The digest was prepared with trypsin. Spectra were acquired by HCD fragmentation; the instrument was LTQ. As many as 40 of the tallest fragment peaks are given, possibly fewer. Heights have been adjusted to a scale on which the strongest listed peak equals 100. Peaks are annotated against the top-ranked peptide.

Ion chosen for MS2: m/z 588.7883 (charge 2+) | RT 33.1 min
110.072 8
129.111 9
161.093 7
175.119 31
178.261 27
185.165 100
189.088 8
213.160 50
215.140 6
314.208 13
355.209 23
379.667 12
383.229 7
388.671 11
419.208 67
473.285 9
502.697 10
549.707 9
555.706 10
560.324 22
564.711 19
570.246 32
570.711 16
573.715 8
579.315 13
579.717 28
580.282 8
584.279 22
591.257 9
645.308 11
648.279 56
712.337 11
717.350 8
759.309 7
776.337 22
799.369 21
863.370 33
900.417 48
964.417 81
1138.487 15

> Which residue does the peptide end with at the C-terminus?
Arginine, R.

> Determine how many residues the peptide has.
11 residues in total.

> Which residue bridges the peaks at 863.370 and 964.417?
gap=101.047; residue=threonine (T); residue mass=101.048

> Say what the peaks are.
185.165 (a2), 964.417 (y9), 419.208 (y3), 648.279 (y6), 213.160 (b2), 900.417 (y9-64), 863.370 (y8), 175.119 (y1), 355.209 (y3-64), 584.279 (y6-64), 776.337 (y7), 799.369 (y8-64), 314.208 (b3), 379.667 (y7-18^2), 388.671 (y7^2), 712.337 (y7-64), 591.257 (y5), 189.088 (int(TS)), 759.309 (y7-17), 383.229 (b4-18), 161.093 (int(TS-28)), 215.140 (int(IT))

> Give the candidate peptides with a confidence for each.
VITSQGGDPM[Oxidation]R [almost certain, 99%]